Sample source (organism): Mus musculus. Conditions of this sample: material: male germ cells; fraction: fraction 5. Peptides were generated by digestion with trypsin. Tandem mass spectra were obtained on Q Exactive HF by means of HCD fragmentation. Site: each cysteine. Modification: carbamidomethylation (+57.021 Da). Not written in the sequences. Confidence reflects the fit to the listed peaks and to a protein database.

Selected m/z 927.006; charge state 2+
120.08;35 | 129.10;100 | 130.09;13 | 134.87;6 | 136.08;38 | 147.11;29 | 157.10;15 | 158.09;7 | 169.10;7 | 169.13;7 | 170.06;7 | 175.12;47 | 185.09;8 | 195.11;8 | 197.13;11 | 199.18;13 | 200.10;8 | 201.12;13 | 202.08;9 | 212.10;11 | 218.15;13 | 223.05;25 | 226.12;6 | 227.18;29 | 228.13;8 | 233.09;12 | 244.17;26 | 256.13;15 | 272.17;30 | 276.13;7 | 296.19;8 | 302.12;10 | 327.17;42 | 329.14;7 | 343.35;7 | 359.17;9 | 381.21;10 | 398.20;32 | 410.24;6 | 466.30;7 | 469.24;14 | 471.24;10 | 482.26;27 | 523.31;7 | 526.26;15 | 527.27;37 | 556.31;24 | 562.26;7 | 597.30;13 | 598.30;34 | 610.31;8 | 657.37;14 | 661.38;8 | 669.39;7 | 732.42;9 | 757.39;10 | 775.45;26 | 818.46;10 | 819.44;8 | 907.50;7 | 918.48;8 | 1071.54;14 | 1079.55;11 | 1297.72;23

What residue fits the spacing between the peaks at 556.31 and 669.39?
Between the peaks lies a gap of 113.08, matching leucine or isoleucine (L/I), for which the residue mass is 113.08.

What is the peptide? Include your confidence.
KAQEVLINTVFQTYAK
Match probability: 0.99

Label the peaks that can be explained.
{"120.08": "imm F", "129.10": "y1-H2O", "130.09": "y1-NH3", "136.08": "imm Y", "147.11": "y1", "201.12": "y2-NH3", "218.15": "y2", "381.21": "y3", "482.26": "y4", "527.27": "y9-H2O++", "556.31": "b5", "610.31": "y5", "669.39": "b6", "757.39": "y6", "818.46": "b14++", "1071.54": "y9", "1297.72": "y11"}

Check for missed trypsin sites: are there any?
The count is 1, after K1.

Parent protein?
URB2 ribosome biogenesis 2 homolog (S. cerevisiae) (Urb2, E9Q7L1), residues 447 to 462.